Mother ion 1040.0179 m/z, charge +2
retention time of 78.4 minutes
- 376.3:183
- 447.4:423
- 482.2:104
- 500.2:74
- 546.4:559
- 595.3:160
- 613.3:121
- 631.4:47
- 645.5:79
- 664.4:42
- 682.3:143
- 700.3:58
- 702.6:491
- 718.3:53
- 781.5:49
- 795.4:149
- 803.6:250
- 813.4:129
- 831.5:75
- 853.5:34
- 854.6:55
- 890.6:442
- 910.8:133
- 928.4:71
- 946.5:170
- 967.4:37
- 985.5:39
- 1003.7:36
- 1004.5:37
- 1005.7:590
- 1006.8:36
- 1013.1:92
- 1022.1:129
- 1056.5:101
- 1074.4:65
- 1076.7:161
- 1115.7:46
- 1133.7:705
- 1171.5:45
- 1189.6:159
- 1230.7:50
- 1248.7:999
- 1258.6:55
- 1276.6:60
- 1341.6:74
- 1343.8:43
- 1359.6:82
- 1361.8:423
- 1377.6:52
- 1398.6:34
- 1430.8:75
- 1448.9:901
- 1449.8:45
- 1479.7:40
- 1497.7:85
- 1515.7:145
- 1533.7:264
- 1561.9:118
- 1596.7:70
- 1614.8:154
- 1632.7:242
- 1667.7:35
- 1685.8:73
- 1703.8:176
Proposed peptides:
1) EEDGSLSLDGADSTGVVAK[+229.1629] (secure)
Mods: a TMT 6/10/11-plex tag on K19
Elemental formula: C83[13C]4H144N21[15N]O36
Calculated monoisotopic mass: 2078.0218 Da
Mass error: -0.3 ppm
Matched intensity: 86%
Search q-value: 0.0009
Protein match: Transcription intermediary factor 1-beta (TRIM28, Q13263)
Residues: 677-695
Neutral mass: 2078.021 Da
Residues whose order the peaks leave open: E1-D3, G4-S5
What each peak is:
376.3: y1+
447.4: y2+
500.2: b5-H2O+
546.4: y3+
613.3: b6-H2O+
631.4: b6+
645.5: y4+
700.3: b7-H2O+
702.6: y5+
718.3: b7+
781.5: y14++
803.6: y6+
813.4: b8-H2O+
831.5: b8+
853.5: y16++
890.6: y7+
928.4: b9-H2O+
946.5: b9+
985.5: b10-H2O+
1005.7: y8+
1006.8: y8+ isotope
1056.5: b11-H2O+
1074.4: b11+
1076.7: y9+
1115.7: y10-H2O+
1133.7: y10+
1171.5: b12-H2O+
1189.6: b12+
1230.7: y11-H2O+
1248.7: y11+
1258.6: b13-H2O+
1276.6: b13+
1343.8: y12-H2O+
1359.6: b14-H2O+
1361.8: y12+
1377.6: b14+
1430.8: y13-H2O+
1448.9: y13+
1449.8: y13+ isotope
1515.7: b16-H2O+
1533.7: b16+
1561.9: y14+
1614.8: b17-H2O+
1632.7: b17+
1685.8: b18-H2O+
1703.8: b18+

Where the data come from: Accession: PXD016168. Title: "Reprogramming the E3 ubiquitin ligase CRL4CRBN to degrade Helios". Biological source: Homo sapiens. Sample conditions: run type: fraction series; strain: Jurkat; material: cells; health: T-cell acute lymphoblastic leukemia cell line; time: 4 hours; tmt channels: vehicle (DMSO) x3, ALV1 1 µM, ALV2 1 µM; fraction: 23. Proteins were digested with trypsin. Instrument: Orbitrap Fusion Lumos; fragmentation: CID. The fragment scans are low resolution (about ±0.5 m/z).